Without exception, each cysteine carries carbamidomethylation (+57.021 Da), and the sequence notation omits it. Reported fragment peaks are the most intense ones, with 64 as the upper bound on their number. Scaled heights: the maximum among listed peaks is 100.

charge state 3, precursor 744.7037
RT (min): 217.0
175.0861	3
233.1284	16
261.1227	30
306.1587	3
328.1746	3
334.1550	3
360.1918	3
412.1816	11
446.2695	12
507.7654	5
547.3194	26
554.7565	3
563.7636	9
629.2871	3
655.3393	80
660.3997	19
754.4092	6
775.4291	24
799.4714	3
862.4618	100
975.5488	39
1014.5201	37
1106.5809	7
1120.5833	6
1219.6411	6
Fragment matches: 446.2695 y4; 547.3194 y5; 660.3997 y6; 775.4291 y7; 862.4618 y8; 975.5488 y9; 1106.5809 y10; 563.7636 b9²⁺; 629.2871 b10²⁺; 554.7565 b9-H2O²⁺
Rank 1: EHKITEVECMISDLTGITR (probable)
Mods: only the fixed ones | Chemical formula: C93H158N26O33S2 | Calculated mass: 2231.0926 Da | Backbone bonds with an ion: 7 of 18 | Source protein: Glutamylpolyamine synthetase (spuB, Q88CJ7) | Location: 14-32 | Species: Pseudomonas putida | Neutral mass: 2231.089 Da | Stretches of unproven order: E1-C9, G16-R19

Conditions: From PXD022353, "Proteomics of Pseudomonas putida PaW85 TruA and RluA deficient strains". The sample was prepared from Pseudomonas putida KT2440. Sample conditions: strain: PaW85 (KT2440 isogenic); material: whole cells; genotype: truA deletion; medium: M9 glucose + casamino acids; time: mid-log phase. Digested with trypsin. These spectra were measured on LTQ Orbitrap XL.